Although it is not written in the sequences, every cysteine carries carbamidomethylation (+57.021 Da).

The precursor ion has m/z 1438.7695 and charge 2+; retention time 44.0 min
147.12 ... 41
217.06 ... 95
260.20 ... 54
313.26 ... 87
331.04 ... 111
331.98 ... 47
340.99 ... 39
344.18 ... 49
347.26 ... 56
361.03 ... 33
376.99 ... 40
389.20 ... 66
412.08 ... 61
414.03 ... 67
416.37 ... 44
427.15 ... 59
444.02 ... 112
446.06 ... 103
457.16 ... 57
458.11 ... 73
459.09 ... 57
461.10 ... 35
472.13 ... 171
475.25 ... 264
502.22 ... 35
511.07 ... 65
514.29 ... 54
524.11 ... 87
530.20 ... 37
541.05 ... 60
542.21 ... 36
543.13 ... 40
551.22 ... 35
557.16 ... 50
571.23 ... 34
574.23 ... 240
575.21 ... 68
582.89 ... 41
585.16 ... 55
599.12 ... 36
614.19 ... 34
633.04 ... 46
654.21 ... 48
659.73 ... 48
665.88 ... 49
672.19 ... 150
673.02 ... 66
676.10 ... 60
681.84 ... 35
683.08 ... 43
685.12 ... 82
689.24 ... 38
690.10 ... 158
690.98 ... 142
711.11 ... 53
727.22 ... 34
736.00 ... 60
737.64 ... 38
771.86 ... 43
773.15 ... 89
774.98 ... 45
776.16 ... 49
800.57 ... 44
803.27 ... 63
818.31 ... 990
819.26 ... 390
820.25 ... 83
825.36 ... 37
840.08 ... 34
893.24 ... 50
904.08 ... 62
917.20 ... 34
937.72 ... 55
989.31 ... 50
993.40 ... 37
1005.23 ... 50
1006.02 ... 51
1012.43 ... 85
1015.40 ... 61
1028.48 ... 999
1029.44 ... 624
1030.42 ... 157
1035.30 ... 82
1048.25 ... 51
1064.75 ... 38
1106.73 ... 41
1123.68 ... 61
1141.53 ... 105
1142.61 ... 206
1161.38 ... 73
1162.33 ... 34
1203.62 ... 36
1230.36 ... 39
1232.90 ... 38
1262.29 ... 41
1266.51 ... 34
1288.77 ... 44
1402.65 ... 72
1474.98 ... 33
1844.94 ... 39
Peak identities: y1+ +K 147.12, y2+ +L 260.20, y4+ +QS 475.25, y5+ +V 574.23, y7+ +PF 818.31, y9+ +PL 1028.48, y10+ +L 1141.53, y11+ +F 1288.77, y12+ +N 1402.65, b5+ 633.04, b6+ +G 690.10, b7+ +L 803.27, b10+ +TEQ 1161.38, y4-H2O+ 457.16, y4-NH3+ 458.11, y5-NH3+ 557.16, b6-H2O+ 672.19, b9-H2O+ 1015.40, a2+ 217.06, y5+ isotope 575.21, b6-H2O+ isotope 673.02, y7+ isotope 819.26, y9+ isotope 1029.44, b10+ isotope 1162.33
Best match: IMLDCGLTEQTVLNFLPLPFVQSLK, high
Monoisotopic mass: 2875.5228 Da; Precursor mass error: +0.6 ppm; Intensity explained: 52%; Order taken from the database: I1-C5, T8-Q10, T11-L13, P17-L18, P19-F20, Q22-S23

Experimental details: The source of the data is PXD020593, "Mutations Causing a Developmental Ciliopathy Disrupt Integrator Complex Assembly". The study's record names Drosophila melanogaster and Homo sapiens. Protein digestion was performed with trypsin. The measurements were made on Orbitrap Fusion. The fragment scans are low resolution (about ±0.5 m/z).